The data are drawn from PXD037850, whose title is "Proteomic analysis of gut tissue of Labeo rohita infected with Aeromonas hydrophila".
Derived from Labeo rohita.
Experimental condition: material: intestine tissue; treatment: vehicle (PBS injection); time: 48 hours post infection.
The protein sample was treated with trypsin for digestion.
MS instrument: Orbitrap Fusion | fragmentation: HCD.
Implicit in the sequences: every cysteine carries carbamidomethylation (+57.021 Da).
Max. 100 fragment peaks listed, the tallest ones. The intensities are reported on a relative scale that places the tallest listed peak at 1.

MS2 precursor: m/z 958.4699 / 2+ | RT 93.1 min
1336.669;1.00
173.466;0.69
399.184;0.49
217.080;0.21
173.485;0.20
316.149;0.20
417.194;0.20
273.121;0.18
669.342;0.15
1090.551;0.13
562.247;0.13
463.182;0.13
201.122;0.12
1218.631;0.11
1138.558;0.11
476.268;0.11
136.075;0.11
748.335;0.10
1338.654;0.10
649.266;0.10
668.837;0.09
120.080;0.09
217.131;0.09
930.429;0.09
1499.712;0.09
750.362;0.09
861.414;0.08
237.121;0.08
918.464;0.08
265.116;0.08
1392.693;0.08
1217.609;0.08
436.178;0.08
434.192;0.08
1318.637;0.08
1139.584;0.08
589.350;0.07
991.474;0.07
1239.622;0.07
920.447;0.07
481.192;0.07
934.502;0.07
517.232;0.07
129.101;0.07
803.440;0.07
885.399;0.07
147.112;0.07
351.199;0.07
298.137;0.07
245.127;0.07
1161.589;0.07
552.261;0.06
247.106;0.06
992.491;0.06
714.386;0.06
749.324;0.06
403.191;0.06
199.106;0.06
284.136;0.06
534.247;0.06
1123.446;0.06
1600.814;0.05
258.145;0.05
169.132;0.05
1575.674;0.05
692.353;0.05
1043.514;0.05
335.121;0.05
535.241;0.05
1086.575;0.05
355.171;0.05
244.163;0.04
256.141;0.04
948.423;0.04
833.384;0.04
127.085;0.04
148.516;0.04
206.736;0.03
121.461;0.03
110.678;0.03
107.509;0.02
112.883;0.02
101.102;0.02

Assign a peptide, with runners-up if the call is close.
TDVTYPTGFMDVISIEK
Assignment confidence: almost certain, 99%
Other candidates: -

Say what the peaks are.
y1 = 147.11 | y4 = 476.27 | y5 = 589.35 | y7 = 803.44 | y10 = 1138.56 | y11 = 1239.62 | y12 = 1336.67 | y12(2+) = 668.84 | y13 = 1499.71 | y13(2+) = 750.36 | b2 = 217.08 | b3 = 316.15 | b4 = 417.19 | y1-H2O = 129.10 | y2-H2O = 258.15 | b3-H2O = 298.14 | b4-H2O = 399.18 | b5-H2O = 562.25 | Imm-F = 120.08 | Imm-Y = 136.08

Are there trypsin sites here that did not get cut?
None.

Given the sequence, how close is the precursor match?
Taking 958.4715 as the calculated m/z, the error equals -1.7 ppm.

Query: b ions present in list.
b2, b3 and b4.

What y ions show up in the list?
y1, y4, y5, y7, y10, y11, y12 and y13.